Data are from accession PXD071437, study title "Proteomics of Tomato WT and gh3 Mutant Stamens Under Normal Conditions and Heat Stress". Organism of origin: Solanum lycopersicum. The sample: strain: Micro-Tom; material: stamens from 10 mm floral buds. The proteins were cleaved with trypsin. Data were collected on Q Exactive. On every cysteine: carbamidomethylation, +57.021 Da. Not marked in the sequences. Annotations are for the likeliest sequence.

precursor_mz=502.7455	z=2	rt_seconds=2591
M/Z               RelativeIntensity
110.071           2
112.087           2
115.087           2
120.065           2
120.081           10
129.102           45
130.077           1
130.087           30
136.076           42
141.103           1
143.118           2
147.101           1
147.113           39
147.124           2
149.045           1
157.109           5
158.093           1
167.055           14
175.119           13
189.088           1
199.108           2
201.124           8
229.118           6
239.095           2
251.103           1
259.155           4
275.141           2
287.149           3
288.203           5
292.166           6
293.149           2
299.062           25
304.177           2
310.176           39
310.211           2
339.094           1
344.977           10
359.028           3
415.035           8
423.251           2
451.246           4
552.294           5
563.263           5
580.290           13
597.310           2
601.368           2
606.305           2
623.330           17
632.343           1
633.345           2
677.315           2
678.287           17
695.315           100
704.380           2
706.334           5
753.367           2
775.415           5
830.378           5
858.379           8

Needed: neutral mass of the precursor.
The calculation (m/z − 1.00728) × 2 returns 1003.476 Da.

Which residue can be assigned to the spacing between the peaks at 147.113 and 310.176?
The spacing of 163.063 matches tyrosine (Y), whose residue mass is 163.063.

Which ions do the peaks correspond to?
112.087 → imm(R-NH3)
120.081 → imm(F)
129.102 → y1-H2O
130.087 → y1-NH3
136.076 → imm(Y)
147.113 → y1
287.149 → b2-NH3
292.166 → y2-H2O
293.149 → y2-NH3
304.177 → b2
310.176 → y2
423.251 → a3
451.246 → b3
552.294 → a4
563.263 → b4-NH3
580.290 → b4
678.287 → b5-NH3
695.315 → b5
830.378 → y6-H2O
858.379 → b6

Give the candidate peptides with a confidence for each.
  RFFEDYK, 99%

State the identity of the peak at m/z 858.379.
What appears at m/z 858.379 is b6, namely the first 6 residues (RFFEDY), charge 1+.